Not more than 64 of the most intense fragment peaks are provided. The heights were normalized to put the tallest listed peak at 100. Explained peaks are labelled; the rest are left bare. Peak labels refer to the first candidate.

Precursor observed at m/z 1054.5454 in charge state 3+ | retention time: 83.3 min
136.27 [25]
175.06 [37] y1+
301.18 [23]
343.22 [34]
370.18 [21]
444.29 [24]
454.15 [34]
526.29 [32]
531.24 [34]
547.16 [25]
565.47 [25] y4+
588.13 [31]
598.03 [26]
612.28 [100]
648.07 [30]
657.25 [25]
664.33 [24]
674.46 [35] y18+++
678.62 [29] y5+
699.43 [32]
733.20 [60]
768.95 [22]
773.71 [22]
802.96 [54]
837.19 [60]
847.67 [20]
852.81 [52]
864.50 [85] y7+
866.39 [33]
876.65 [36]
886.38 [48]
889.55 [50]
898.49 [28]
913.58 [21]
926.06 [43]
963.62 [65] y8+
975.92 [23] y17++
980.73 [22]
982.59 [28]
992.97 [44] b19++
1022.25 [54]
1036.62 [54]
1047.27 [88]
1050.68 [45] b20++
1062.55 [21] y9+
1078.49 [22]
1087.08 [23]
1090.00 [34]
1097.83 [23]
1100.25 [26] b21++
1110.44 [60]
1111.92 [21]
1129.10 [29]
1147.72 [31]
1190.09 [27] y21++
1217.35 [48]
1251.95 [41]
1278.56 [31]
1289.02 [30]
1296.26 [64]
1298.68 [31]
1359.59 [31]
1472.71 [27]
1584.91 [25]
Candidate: VGKEGVITVEEAKTAETELDVVEGLQFDR
Conf.: 90%
Modifications: none | Precursor mass error: +0.1 ppm | Protein match: Chaperonin GroEL (groL, A0AAX3WAC8) | Stretches of unproven order: V1-T8, V9-E11, K13-L19, E23-G24, Q26-D28

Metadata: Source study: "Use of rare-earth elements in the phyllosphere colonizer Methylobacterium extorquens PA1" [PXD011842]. Origin (species): Methylorubrum extorquens PA1. The sample: strain: PA1; material: bacterial cells. Digestion was done with trypsin. The spectra come from Orbitrap Fusion, and fragmentation was by HCD. MS2 resolution: low (0.5 m/z tolerance).